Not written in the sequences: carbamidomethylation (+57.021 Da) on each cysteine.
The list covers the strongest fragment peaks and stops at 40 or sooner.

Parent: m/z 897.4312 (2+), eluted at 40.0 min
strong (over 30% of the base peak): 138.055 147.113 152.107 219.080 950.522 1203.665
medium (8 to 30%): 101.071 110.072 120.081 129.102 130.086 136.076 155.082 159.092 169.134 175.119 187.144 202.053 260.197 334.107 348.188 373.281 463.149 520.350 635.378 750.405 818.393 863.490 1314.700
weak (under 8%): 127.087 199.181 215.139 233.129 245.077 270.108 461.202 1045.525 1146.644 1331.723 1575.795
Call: AM[Oxidation]DEQGK[Crotonyl]SLDDFLIK (prob. 99%)
Elemental formula: C78H124N18O28S
Protein match: DNA-binding protein H-NS (hns, P0ACG0)
Taxon: Escherichia coli
Measured neutral mass: 1792.848 Da
Residues whose order the peaks leave open: A1-M2
Fragment assignments: 147.113 y1 | 260.197 y2 | 373.281 y3 | 520.350 y4 | 635.378 y5 | 750.405 y6 | 863.490 y7 | 950.522 y8 | 1146.644 y9 | 1203.665 y10 | 1331.723 y11 | 1575.795 y13 | 219.080 b2 | 334.107 b3 | 463.149 b4 | 129.102 y1-H2O | 130.086 y1-NH3 | 1314.700 y11-NH3 | 155.082 b2-CH4SO | 270.108 b3-CH4SO | 245.077 int(DE) | 101.071 Imm-Q | 120.081 Imm-F

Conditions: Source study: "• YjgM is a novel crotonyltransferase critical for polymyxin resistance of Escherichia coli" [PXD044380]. Sample from Escherichia coli. Recorded for this sample: material: whole-cell protein; genotype: wild type; extract: crotonyl-lysine peptide enrichment. Protease for the digest: trypsin. Recorded with HCD fragmentation (instrument: Q Exactive).